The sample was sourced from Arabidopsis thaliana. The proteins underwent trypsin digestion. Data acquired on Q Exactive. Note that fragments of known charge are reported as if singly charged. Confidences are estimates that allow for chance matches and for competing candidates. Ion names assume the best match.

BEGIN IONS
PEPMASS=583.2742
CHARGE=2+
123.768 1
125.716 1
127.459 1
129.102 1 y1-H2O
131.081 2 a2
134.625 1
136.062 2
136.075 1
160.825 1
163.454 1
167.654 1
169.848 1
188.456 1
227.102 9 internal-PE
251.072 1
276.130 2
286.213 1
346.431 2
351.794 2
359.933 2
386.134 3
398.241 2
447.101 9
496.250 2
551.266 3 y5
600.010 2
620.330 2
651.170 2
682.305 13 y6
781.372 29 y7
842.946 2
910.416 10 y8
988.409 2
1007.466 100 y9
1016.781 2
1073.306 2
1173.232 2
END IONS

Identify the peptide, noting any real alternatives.
SAPEVMTSSEK
Probability: 99%

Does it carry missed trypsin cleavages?
There are none.

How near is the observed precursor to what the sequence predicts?
The calculated m/z is 583.2739, so the error is +0.5 ppm.